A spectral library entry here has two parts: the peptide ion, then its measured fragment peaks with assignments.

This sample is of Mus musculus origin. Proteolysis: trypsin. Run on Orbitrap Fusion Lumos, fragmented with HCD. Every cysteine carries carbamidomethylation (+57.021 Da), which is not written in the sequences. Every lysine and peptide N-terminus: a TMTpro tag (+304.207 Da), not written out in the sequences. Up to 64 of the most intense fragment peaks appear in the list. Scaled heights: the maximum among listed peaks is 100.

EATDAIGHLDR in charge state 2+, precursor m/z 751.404
(108.692 5)
(110.071 14) (imm H)
(124.582 5)
(146.397 5)
(163.594 6)
(175.119 52) (y1)
(178.054 8)
(178.260 59)
(210.025 14)
(229.815 7)
(230.170 18)
(250.468 8)
(258.083 7)
(271.707 10)
(305.214 10) (tag ion)
(308.172 9) (internal-IGH)
(323.226 14)
(387.015 8)
(400.151 9)
(408.991 9)
(422.309 8)
(434.258 24) (b1)
(451.320 19)
(664.343 11) (b10(2+))
(721.374 21) (b4)
(742.392 12) (precursor-18(2+))
(764.404 10) (y7-17)
(781.433 95) (y7)
(792.406 25) (b5)
(905.489 15) (b6)
(962.511 28) (b7)
(1068.544 32) (y10)
(1171.563 12)
(1272.630 11)
(1326.644 14)
(1327.659 24)
(1341.656 22)
(1344.668 85)
(1345.670 100)
(1347.673 44)
Estimated confidence: almost certain, 99%